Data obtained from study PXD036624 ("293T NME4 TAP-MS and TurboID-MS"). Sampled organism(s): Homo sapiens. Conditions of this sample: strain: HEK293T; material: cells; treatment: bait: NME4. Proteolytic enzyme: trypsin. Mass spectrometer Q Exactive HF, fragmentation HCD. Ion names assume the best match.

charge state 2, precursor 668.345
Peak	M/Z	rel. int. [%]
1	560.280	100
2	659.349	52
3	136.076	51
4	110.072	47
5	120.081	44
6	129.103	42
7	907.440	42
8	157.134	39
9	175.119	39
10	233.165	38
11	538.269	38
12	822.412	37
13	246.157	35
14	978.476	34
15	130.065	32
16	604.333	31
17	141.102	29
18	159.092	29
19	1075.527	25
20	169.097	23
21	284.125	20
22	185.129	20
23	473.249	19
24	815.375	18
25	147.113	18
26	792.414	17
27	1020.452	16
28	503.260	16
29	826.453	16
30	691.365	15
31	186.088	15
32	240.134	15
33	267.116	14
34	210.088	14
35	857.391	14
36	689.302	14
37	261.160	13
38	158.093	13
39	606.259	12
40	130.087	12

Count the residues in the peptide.
Length: 13 residues.

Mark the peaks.
147.11 y1, 604.33 y6, 691.37 y7, 792.41 y8, 907.44 y9, 978.48 y10, 1075.53 y11, 538.27 y11++, 261.16 b2, 129.10 y1-H2O, 130.09 y1-NH3, 233.17 a2, 284.13 PAD internal, 120.08 Imm-F

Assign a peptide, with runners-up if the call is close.
* LFPADTSPSTATK	very high, 99%

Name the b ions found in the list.
b2.

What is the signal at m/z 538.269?
The signal at m/z 538.269 corresponds to y11++, namely the last 11 residues (PADTSPSTATK), charge 2+.